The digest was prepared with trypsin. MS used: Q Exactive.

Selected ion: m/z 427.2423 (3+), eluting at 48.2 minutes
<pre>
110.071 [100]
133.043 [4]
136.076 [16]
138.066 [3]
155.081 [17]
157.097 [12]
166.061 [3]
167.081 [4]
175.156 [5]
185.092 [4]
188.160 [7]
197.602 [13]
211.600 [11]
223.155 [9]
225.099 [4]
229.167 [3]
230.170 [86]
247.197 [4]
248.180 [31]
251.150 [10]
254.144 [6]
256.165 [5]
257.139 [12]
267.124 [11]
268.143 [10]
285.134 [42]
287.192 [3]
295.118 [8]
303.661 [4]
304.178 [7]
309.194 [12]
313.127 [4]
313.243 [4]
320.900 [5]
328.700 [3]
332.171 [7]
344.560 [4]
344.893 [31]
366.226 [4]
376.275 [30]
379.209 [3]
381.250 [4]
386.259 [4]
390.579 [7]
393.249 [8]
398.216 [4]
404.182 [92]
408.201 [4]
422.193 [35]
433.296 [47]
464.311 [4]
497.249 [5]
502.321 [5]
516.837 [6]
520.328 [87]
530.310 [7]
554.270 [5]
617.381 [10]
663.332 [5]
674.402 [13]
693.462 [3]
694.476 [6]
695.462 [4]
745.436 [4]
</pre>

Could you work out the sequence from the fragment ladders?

The precursor at m/z 427.2423, charge 3+, has a neutral mass of 1278.705 Da.

y series (read from the C-terminus; start 19.018, water plus a proton):
y1 376.275: +357.257 = K(+229.16)
y2 433.296: +57.021 = G
y3 520.328: +87.032 = S
y4 617.381: +97.053 = P
y5 674.402: +57.021 = G
y6 745.436: +71.034 = A
Subtract the last y ion from the whole peptide (MH+): 534.28 = residues not identified by this step

b series from the N-terminal end, starting value H+ (1.007):
b2 285.134: +284.127 = a gap (could be F + H, in either order)
b3 422.193: +137.059 = H
b? 663.332: +241.139 = a gap (could be L/I + Q, in either order)

b 422.193 plus y 745.436 differs from the neutral mass plus two protons by 113.09 = L/I

These steps get as far as <284.127>HLAGPSGK(+229.16), leaving the gaps open. I and L are not distinguished.

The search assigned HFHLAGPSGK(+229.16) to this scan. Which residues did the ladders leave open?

Gap 284.127 -> HF (284.127)
Its calculated mass is 1278.704 Da, and the precursor gives 1278.705.

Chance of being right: 99%
Peak labels: immonium H = 110.071, internal GP = 155.081, internal PS-CO = 157.097, internal PS-H2O = 167.081, internal PS = 185.092, b3++ = 211.600, internal HL-CO = 223.155, intact tag = 230.170, internal HL = 251.150, a2+ = 257.139, b2-H2O+ = 267.124, b4++ = 268.143, b2+ = 285.134, b5++ = 303.661, y4++ = 309.194, y5-H2O++ = 328.700, b6++ = 332.171, y1+ = 376.275, internal HLAG = 379.209, internal FHL = 398.216, b3-H2O+ = 404.182, b3+ = 422.193, y2+ = 433.296, y3-H2O+ = 502.321, y3+ = 520.328, y4+ = 617.381, b6+ = 663.332, y5+ = 674.402, y6+ = 745.436